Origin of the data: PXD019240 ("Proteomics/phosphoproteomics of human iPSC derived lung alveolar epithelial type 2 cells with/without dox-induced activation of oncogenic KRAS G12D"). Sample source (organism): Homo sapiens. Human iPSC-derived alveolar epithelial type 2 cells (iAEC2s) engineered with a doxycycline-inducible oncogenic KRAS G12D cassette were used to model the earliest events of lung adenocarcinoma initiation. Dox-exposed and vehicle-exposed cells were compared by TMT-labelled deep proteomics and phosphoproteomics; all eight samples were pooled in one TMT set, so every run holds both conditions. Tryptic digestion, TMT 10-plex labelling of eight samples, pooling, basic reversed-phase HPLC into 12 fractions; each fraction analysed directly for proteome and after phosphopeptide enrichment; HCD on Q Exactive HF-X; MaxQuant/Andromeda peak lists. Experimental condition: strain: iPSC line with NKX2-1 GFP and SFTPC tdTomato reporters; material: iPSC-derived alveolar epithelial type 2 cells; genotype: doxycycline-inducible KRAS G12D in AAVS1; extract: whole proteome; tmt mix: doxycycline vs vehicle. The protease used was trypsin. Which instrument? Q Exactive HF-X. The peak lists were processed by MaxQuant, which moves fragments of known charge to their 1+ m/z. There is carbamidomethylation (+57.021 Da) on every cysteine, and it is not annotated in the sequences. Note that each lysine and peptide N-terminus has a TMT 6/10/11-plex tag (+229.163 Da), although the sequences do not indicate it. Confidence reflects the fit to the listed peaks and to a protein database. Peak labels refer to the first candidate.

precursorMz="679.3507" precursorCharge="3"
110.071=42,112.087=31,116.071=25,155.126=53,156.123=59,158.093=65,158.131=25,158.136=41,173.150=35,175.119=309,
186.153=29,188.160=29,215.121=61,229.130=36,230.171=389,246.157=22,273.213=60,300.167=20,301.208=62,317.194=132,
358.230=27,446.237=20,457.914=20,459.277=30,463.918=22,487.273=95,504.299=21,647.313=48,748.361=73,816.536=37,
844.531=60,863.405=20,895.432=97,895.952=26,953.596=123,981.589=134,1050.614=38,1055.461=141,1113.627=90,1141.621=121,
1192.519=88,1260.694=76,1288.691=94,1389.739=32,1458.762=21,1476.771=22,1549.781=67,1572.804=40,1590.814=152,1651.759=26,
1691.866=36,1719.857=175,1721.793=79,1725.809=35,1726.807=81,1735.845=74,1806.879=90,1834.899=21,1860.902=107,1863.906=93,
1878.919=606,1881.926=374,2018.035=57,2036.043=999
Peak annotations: 110.071 (immonium H); 112.087 (immonium R-NH3); 158.093 (y1-NH3); 175.119 (y1); 229.130 (y2-NH3); 230.171 (intact tag); 246.157 (y2); 273.213 (a1); 300.167 (y3-NH3); 301.208 (b1); 317.194 (y3); 358.230 (b2); 446.237 (y4); 459.277 (a3); 487.273 (b3); 647.313 (y6); 748.361 (y7); 816.536 (a4); 844.531 (b4); 895.432 (y8); 895.952 (b12++); 953.596 (a5); 981.589 (b5); 1055.461 (y9); 1113.627 (a6); 1141.621 (b6); 1192.519 (y10); 1260.694 (a7); 1288.691 (b7); 1389.739 (b8); 1458.762 (b9-H2O); 1476.771 (b9); 1549.781 (y11); 1572.804 (b10-H2O); 1590.814 (b10); 1691.866 (a11); 1719.857 (b11); 1735.845 (y13); 2036.043 (prec)
Peptide candidates:
#1 AGEKHCFTSNEAAR (99%)
Modifications: only the fixed ones
Monoisotopic mass: 2035.0311 Da
Error: -0.4 ppm
Bonds covered: 13 of 13
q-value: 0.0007
Residues the ladder does not order: none